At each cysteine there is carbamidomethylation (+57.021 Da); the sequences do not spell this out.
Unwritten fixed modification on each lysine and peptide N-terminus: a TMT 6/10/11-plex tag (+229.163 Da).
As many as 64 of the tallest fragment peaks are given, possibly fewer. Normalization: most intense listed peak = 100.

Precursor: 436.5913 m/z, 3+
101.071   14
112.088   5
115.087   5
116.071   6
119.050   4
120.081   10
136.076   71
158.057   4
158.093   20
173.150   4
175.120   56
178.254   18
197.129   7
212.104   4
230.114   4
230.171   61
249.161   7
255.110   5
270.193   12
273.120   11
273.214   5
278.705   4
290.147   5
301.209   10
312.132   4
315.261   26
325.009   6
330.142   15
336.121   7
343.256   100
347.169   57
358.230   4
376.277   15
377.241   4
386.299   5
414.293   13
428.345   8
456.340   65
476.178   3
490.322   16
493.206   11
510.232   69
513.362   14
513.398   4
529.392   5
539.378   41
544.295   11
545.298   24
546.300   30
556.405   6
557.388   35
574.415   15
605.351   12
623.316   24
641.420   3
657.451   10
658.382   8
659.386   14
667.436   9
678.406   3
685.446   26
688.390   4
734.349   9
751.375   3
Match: LLTQLYGDR
Estimated confidence: fair, 75%
Close rivals: LITQLYGDR, speculative, 25%
I/L variants: identical fragment masses.
Labelled peaks (top candidate): 101.071 [Q immonium]; 112.088 [R-NH3 immonium]; 136.076 [Y immonium]; 158.093 [y1-NH3]; 175.120 [y1]; 212.104 [TQ-H2O internal]; 230.114 [TQ internal]; 230.171 [cleaved tag]; 273.120 [y2-NH3]; 290.147 [y2]; 315.261 [a1]; 330.142 [y3-NH3]; 336.121 [YGD internal]; 343.256 [b1]; 347.169 [y3]; 428.345 [a2]; 456.340 [b2]; 493.206 [y4-NH3]; 510.232 [y4]; 529.392 [a3]; 539.378 [b3-H2O]; 557.388 [b3]; 623.316 [y5]; 657.451 [a4]; 667.436 [b4-H2O]; 685.446 [b4]; 734.349 [y6-NH3]; 751.375 [y6]

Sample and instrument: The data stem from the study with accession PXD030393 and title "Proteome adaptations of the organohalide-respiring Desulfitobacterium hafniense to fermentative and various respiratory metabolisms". The biological material was derived from Desulfitobacterium hafniense DCB-2. Digested with trypsin. Setup: Orbitrap Fusion Lumos, HCD.